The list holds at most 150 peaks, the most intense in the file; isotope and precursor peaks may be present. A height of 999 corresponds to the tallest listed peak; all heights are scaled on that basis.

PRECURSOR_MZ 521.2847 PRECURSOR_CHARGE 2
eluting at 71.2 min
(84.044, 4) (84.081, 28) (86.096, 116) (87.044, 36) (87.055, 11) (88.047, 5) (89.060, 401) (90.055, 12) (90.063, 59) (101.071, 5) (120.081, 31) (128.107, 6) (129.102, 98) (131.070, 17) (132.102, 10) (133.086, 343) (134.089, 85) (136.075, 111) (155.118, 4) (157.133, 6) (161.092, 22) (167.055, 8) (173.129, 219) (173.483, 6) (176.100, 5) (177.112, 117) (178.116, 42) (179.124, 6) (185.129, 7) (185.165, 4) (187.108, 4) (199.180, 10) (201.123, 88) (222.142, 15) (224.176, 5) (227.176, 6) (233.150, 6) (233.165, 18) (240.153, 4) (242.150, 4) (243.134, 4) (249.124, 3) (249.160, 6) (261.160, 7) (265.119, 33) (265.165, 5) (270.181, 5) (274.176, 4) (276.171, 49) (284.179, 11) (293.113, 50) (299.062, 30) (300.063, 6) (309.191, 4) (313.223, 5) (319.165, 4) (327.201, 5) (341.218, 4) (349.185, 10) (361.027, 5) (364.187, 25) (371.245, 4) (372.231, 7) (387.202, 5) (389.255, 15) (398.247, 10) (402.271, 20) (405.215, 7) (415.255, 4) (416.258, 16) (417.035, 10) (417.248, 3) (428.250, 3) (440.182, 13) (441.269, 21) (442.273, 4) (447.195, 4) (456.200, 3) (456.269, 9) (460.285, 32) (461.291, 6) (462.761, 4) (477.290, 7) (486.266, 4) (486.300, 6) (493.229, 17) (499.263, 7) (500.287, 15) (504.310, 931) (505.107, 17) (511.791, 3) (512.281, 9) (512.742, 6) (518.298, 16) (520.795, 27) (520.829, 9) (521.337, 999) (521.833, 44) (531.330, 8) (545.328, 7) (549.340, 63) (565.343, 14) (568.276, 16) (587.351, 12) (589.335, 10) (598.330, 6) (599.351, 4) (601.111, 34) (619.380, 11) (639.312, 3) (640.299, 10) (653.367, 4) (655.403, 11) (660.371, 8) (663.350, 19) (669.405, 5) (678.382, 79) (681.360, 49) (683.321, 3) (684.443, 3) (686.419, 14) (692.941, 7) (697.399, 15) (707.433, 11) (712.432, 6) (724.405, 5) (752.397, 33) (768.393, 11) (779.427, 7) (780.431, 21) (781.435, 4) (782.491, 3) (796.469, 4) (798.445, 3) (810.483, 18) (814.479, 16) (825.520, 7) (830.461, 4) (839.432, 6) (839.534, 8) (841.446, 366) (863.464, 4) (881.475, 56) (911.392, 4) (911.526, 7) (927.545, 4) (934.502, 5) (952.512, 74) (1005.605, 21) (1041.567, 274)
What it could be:
1) SLYEFKIAA	99%
PTMs: none
Matched intensity: 29%
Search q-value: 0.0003
Order not shown by the fragments: S1-L2
Annotated peaks: 90.055: y1; 161.092: y2; 274.176: y3; 402.271: y4; 549.340: y5; 678.382: y6; 841.446: y7; 201.123: b2; 364.187: b3; 493.229: b4; 640.299: b5; 768.393: b6; 881.475: b7; 952.512: b8; 660.371: y6-H2O; 863.464: b7-H2O; 934.502: b8-H2O; 173.129: a2; 512.281: parent-H2O++; 1041.567: parent; 313.223: int(KIA); 387.202: int(EFK-H2O); 389.255: int(FKI); 405.215: int(EFK); 440.182: int(YEF); 518.298: int(EFKI); 568.276: int(YEFK); 84.044: immonium E-H2O; 84.081: immonium K-NH3; 86.096: immonium L/I; 120.081: immonium F; 136.075: immonium Y

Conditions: The sample was obtained from Homo sapiens. Experimental condition: run type: fraction series; strain: SK-N-MC expressing HLA-A*02:01; material: cells; health: Ewing sarcoma; treatment: untreated; extract: HLA class I peptides (bb7.2 immunoprecipitation); fraction: 5. Enzyme: none (no digestion step). For these measurements the instrument was Orbitrap Fusion.